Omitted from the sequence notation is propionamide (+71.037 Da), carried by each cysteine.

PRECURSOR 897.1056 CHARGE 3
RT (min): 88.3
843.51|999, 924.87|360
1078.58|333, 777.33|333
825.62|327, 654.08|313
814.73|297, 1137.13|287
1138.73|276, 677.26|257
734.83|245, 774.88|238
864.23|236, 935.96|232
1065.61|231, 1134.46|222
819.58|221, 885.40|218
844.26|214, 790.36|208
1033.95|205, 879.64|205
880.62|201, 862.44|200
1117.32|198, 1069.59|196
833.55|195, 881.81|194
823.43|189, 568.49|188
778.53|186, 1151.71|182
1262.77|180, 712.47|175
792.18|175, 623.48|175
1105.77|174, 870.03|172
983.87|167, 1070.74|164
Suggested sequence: LTSDPTDIPVVCLESDNGNIM[+15.9949]IQK
Confidence: highly likely, 90%
Mods: oxidation on M21
Calculated mass: 2688.2986 Da
Explained intensity: 31%
Bond coverage: 6 of 23
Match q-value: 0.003
Neutral mass: 2688.295 Da
Residues the ladder does not order: L1-D4, P5-I8, P9-V11, C12-E14, S15-N17, G18-M21, I22-K24
Peak identities: 843.51 (b8), 825.62 (b8-H2O or y14²⁺), 1137.13 (y20²⁺), 1138.73 (b11), 935.96 (b17²⁺), 819.58 (y7), 568.49 (y10²⁺), 1151.71 (b21²⁺), 712.47 (b7-H2O), 870.03 (b16-H2O²⁺)

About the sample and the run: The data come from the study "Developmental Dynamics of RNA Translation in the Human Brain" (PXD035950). Sampled organism(s): Homo sapiens. The sample: material: neurons. Digestion protease: trypsin. MS2 spectra: CID, acquired on LTQ Orbitrap Velos. MS2 resolution: low (0.5 m/z tolerance).